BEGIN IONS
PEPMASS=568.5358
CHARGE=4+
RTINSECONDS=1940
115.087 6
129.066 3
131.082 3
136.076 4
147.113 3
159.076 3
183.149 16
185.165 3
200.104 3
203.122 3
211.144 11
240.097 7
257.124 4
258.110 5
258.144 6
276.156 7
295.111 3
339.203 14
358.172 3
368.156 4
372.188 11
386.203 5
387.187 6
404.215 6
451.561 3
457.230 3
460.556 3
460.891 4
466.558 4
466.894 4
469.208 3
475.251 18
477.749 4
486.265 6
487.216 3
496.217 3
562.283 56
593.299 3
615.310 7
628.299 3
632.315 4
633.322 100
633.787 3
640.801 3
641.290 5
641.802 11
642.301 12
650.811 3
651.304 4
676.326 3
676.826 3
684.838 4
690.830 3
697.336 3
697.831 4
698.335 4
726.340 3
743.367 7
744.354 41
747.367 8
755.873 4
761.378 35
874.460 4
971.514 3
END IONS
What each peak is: 147.113 = y1 +K, 276.156 = y2 +E, 404.215 = y3 +Q, 475.251 = y4 +A, 562.283 = y5 +S, 633.322 = y6 +A, 761.378 = y7 +Q, 874.460 = y8 +L, 971.514 = y9 +P, 486.265 = y9^2, 257.124 = b2 +QQ, 650.811 = b10^2, 466.558 = b11^3 +P, 755.873 = b12^2 +L, 258.144 = y2-H2O, 386.203 = y3-H2O, 387.187 = y3-NH3, 615.310 = y6-H2O, 743.367 = y7-H2O, 744.354 = y7-NH3, 372.188 = y7-H2O^2, 477.749 = y9-NH3^2, 240.097 = b2-NH3, 368.156 = b3-NH3, 496.217 = b4-H2O, 641.802 = b10-H2O^2, 642.301 = b10-NH3^2, 690.830 = b11-NH3^2, 747.367 = b12-NH3^2, 131.082 = int(AS-CO), 159.076 = int(AS), 183.149 = int(PL-CO), 200.104 = int(QA), 211.144 = int(PL), 258.110 = int(QE), 295.111 = int(YM), 339.203 = int(PLQ), 358.172 = int(QASA), 136.076 = Imm-Y, 466.894 = b11^3 isotope
Best candidate: QQQEHQKYMVPLQASAQEK
Reliability: 99%
Mass error: +1.2 ppm
Share of listed intensity explained: 85%
Cleavages seen: 10 of 18
Protein: Solute carrier family 22 member 6 (SLC22A6, Q4U2R8)
Location: 542-560
Neutral mass: 2270.114 Da

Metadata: Material from Homo sapiens was analysed. The protease used was trypsin. Method used for fragmentation: HCD.